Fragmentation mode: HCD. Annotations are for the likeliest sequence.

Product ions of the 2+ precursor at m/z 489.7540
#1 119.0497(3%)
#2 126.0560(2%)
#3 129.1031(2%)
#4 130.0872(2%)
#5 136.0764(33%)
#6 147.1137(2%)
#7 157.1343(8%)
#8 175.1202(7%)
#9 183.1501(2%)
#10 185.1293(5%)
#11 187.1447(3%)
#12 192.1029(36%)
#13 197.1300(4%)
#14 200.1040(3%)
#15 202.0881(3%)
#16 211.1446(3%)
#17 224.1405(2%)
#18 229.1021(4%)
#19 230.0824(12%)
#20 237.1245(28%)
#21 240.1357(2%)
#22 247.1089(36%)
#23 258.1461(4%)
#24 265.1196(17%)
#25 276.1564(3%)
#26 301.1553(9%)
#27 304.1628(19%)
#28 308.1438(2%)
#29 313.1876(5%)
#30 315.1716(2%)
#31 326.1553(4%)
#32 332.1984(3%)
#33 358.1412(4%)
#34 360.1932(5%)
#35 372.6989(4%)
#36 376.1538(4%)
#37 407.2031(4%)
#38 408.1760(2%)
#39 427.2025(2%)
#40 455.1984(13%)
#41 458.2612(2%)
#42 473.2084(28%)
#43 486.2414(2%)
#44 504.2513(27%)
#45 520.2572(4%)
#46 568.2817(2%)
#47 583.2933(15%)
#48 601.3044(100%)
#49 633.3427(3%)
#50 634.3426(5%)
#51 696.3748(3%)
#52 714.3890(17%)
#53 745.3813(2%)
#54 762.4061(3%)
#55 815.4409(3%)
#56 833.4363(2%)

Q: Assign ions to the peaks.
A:
  147.1137 y1
  276.1564 y2
  504.2513 y4
  601.3044 y5
  301.1553 y5 2+
  714.3890 y6
  815.4409 y7
  265.1196 b2
  129.1031 y1-H2O
  130.0872 y1-NH3
  258.1461 y2-H2O
  486.2414 y4-H2O
  583.2933 y5-H2O
  696.3748 y6-H2O
  247.1089 b2-H2O
  360.1932 b3-H2O
  237.1245 a2
  183.1501 internal-IP-CO
  211.1446 internal-IP
  229.1021 internal-PM
  326.1553 internal-PPM
  455.1984 internal-PPME
  136.0764 Y immonium

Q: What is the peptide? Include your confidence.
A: YTIPPMEK
Chance of being right: 99%

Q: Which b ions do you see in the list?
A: b2.

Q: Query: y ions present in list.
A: y1, y2, y4, y5, y6 and y7.

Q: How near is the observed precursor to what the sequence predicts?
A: Error in ppm: +4.3 (calculated m/z 489.7519).

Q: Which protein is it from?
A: Deoxyuridine 5'-triphosphate nucleotidohydrolase, mitochondrial (DUT, P33316), residues 144 to 151.